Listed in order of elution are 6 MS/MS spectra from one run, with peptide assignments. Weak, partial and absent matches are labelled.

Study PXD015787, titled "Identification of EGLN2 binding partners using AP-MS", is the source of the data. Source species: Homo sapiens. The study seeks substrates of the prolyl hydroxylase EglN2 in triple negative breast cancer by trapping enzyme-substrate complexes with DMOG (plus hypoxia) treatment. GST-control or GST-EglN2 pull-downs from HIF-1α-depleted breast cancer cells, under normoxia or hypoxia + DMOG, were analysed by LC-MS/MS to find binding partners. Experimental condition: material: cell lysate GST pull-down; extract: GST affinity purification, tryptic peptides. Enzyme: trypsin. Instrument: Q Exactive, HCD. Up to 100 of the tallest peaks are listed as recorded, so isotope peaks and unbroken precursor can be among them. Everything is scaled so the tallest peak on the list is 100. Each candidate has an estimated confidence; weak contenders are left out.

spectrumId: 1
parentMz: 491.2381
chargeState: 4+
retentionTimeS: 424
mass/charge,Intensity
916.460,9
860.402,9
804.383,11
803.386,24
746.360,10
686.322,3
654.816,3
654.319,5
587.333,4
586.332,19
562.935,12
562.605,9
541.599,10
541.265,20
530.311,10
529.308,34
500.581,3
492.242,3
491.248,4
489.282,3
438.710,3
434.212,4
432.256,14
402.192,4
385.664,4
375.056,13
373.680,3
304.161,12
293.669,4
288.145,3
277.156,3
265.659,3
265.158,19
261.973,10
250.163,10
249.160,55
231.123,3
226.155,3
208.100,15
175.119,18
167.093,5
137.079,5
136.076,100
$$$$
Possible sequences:
#1 YIADKHNM[+15.9949]LGGC[+57.0215]PK[+57.0215]ER	35%
#2 YIADKH[+57.0215]NM[+15.9949]LGGC[+57.0215]PKER	20%
#3 [+57.0215]-YIADKHNM[+15.9949]LGGC[+57.0215]PKER	10%
#4 YIADK[+57.0215]HNM[+15.9949]LGGC[+57.0215]PKER	5%
Too few site-determining ions to place the modification firmly.
Fragment matches (first sequence):
y(1): 175.119
y(2): 304.161
y(3): 489.282
y(4): 586.332
y(4)²⁺: 293.669
y(5): 746.360
y(5)²⁺: 373.680
y(6): 803.386
y(6)²⁺: 402.192
y(7): 860.402
y(11)²⁺: 686.322
y(12)³⁺: 500.581
y(14)³⁺: 562.605
b(2): 277.156
y(11)-CH4SO²⁺: 654.319
a(2): 249.160
immonium Y: 136.076
immonium Y+i: 137.079
a(2)+i: 250.163
y(14)³⁺+i: 562.935
y(4)+i: 587.333
y(11)-CH4SO²⁺+i: 654.816
y(6)+i: 804.383

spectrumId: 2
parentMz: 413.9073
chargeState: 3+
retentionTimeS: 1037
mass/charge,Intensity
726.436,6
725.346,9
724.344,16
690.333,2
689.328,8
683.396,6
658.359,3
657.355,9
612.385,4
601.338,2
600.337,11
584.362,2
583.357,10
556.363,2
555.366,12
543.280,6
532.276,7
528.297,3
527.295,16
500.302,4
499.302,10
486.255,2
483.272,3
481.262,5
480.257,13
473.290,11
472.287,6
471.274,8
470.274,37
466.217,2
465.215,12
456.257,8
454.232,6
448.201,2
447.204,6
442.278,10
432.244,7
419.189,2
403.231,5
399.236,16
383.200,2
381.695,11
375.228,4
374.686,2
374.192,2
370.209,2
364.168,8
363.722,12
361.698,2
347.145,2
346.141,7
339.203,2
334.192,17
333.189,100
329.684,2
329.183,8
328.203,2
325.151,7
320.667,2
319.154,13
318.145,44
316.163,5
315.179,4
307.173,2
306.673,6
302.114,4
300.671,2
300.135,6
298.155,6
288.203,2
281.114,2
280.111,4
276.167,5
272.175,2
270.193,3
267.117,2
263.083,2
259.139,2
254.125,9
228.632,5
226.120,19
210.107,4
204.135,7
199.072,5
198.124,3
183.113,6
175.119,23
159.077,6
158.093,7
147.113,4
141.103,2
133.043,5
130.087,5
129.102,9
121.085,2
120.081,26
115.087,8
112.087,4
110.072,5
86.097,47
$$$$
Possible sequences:
#1 RIEAIPQID[+57.0215]K	55%
Fragment matches:
y(1): 147.113
y(3): 432.244
y(5): 657.355
y(5)²⁺: 329.183
b(2): 270.193
b(3): 399.236
b(4): 470.274
b(5): 583.357
y(1)-H2O: 129.102
y(1)-NH3: 130.087
y(4)-NH3: 543.280
y(5)-NH3²⁺: 320.667
a(4): 442.278
a(5): 555.366
immonium L/I: 86.097
immonium R-NH3: 112.087
y(5)²⁺+i: 329.684
b(4)+i: 471.274
b(5)+i: 584.362
y(5)+i: 658.359

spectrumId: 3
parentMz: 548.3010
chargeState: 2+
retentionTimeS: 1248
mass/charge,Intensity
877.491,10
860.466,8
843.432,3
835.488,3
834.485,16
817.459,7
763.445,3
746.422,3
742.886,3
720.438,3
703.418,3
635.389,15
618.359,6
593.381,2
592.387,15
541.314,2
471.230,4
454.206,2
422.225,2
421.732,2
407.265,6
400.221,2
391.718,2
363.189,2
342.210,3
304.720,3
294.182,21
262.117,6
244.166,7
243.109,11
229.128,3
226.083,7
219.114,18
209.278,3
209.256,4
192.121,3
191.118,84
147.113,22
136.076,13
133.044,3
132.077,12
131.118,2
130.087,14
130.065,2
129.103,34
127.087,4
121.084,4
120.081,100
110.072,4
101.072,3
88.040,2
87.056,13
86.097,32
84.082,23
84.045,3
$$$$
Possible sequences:
#1 AFNQGK[+43.0058]IFK	85%
Precursor mass error: +0.2 ppm
Matched intensity: 76%
Stretches of unproven order: A1-F2, G5-K6
Fragment matches:
y(1): 147.113
y(2): 294.182
y(3): 407.265
y(5): 635.389
y(6): 763.445
y(7): 877.491
b(2): 219.114
y(1)-H2O: 129.103
y(1)-NH3: 130.087
y(5)-NH3: 618.359
y(6)-NH3: 746.422
y(7)-NH3: 860.466
a(2): 191.118
int. GK[+43.0058]: 229.128
int. NQ: 243.109
int. FN: 262.117
int. NQGK[+43.0058]: 471.230
immonium Q-NH3: 84.045
immonium K-NH3: 84.082
immonium L/I: 86.097
immonium N: 87.056
immonium Q: 101.072
immonium F: 120.081
immonium F+i: 121.084
a(2)+i: 192.121

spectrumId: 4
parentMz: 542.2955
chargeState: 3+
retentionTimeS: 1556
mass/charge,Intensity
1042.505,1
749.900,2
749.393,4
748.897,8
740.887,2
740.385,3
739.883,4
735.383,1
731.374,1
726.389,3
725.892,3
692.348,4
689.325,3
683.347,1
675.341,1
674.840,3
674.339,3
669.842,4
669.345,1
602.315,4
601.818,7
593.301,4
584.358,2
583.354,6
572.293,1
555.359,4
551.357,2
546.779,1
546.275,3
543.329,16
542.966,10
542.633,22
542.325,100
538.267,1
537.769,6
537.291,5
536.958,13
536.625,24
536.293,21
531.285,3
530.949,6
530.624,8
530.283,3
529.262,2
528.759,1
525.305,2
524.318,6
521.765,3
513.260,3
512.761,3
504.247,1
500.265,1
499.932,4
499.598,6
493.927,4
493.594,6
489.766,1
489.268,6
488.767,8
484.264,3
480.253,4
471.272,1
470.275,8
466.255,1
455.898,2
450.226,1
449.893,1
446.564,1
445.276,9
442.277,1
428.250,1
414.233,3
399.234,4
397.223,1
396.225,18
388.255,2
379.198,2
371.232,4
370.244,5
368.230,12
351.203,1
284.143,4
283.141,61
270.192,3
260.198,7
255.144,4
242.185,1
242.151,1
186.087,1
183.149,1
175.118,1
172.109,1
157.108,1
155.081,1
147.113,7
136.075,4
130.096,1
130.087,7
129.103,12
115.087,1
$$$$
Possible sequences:
#1 RIEAIPQIDKYLK with a calcium ion in place of two protons (+37.947 Da); the site is not settled	90%
Fragment matches:
y(1): 147.113
y(2): 260.198
y(4): 551.357
y(8): 1042.505
y(8)²⁺: 521.765
b(2): 270.192
b(3): 399.234
b(4): 470.275
b(5): 583.354
b(9)²⁺: 537.769
b(10)²⁺: 601.818
b(11)²⁺: 683.347
b(12)²⁺: 739.883
y(1)-H2O: 129.103
y(1)-NH3: 130.087
y(2)-H2O: 242.185
y(8)-H2O²⁺: 512.761
y(11)-H2O²⁺: 669.345
y(11)-NH3²⁺: 669.842
y(12)-H2O²⁺: 725.892
y(12)-NH3²⁺: 726.389
b(7)-NH3²⁺: 396.225
b(9)-H2O²⁺: 528.759
b(9)-NH3²⁺: 529.262
b(10)-NH3²⁺: 593.301
b(11)-H2O²⁺: 674.339
b(12)-NH3²⁺: 731.374
a(4): 442.277
a(5): 555.359
precursor-H2O³⁺: 536.293
precursor-NH3³⁺: 536.625
int. QI: 242.151
immonium Y: 136.075
y(8)-H2O²⁺+i: 513.260
precursor-NH3³⁺+i: 536.958
precursor-NH3³⁺+2i: 537.291
b(9)²⁺+i: 538.267
b(5)+i: 584.358
b(10)²⁺+i: 602.315
b(11)-H2O²⁺+i: 674.840
b(11)-H2O²⁺+2i: 675.341
b(12)²⁺+i: 740.385
b(12)²⁺+2i: 740.887

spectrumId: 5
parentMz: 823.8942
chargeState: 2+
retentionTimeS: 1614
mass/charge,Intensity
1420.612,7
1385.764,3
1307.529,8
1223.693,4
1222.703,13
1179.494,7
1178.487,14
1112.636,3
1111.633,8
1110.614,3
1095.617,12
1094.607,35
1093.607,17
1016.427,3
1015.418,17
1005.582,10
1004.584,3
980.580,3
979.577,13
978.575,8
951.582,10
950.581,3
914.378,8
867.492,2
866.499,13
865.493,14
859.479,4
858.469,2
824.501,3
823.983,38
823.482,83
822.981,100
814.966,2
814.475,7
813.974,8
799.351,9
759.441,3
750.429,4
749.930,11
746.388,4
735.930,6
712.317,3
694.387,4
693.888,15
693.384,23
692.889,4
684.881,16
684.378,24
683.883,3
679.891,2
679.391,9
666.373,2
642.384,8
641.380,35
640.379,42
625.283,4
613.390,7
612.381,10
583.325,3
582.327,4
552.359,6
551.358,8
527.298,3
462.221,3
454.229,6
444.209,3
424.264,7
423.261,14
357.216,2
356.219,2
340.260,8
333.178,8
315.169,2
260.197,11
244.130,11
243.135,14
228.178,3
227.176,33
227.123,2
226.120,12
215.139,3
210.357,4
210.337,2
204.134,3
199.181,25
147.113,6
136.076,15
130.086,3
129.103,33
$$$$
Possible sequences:
#1 LLLEYTDSSYEE[+57.0215]K	75%
Fragment matches:
y(1): 147.113
y(2): 333.178
y(3): 462.221
y(4): 625.283
y(5): 712.317
y(6): 799.351
y(7): 914.378
y(8): 1015.418
y(9): 1178.487
y(10): 1307.529
y(11): 1420.612
b(2): 227.176
b(3): 340.260
y(1)-H2O: 129.103
y(1)-NH3: 130.086
y(2)-H2O: 315.169
y(3)-H2O: 444.209
a(2): 199.181
int. LLE: 356.219
immonium Y: 136.076
b(2)+i: 228.178
y(8)+i: 1016.427
y(9)+i: 1179.494

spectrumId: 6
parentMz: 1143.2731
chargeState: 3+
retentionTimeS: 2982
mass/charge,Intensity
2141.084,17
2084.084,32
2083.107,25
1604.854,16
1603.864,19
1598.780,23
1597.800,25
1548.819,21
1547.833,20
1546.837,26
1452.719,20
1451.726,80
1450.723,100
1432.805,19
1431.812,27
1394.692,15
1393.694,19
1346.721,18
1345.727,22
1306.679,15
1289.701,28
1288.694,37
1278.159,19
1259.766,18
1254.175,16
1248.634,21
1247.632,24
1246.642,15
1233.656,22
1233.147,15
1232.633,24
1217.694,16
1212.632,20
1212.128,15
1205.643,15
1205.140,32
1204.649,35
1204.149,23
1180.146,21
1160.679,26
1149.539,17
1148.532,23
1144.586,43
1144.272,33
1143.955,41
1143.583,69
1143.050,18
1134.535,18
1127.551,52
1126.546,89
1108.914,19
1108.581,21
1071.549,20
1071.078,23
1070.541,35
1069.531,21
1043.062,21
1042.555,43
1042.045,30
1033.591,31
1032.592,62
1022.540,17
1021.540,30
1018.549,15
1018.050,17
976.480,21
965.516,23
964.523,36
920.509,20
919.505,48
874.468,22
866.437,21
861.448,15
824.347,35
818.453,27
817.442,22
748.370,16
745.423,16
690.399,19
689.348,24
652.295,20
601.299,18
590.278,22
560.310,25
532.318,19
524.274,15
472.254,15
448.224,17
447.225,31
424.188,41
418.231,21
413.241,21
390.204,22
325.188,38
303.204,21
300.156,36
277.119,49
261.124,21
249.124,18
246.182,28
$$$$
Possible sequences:
#1 K[+57.0215]FELGLEFPNLPYYIDGDVKLTQSMAIIR	45%
#2 [+57.0215]-KFELGLEFPNLPYYIDGDVKLTQSMAIIR	15%
#3 KFE[+57.0215]LGLEFPNLPYYIDGDVKLTQSMAIIR	10%
Too few site-determining ions to place the modification firmly.
Fragment matches (first sequence):
y(6): 690.399
y(7): 818.453
y(8): 919.505
y(9): 1032.592
y(10): 1160.679
y(11): 1259.766
y(13): 1431.812
y(14): 1546.837
y(18): 2083.107
y(18)²⁺: 1042.045
y(21)²⁺: 1204.149
b(6): 745.423
b(7): 874.468
b(8): 1021.540
b(10): 1232.633
b(11): 1345.727
b(21)-NH3²⁺: 1246.642
int. ELG: 300.156
int. PNL: 325.188
int. FEL: 390.204
int. ELGL: 413.241
int. PYY: 424.188
int. FELG: 447.225
int. FPNL: 472.254
int. PYYID: 652.295
int. PNLPYY: 748.370
int. FELG+i: 448.224
y(8)+i: 920.509
b(8)+i: 1022.540
y(9)+i: 1033.591
y(18)²⁺+i: 1042.555
y(18)²⁺+2i: 1043.062
y(21)²⁺+i: 1204.649
b(11)+i: 1346.721
y(13)+i: 1432.805
y(14)+i: 1547.833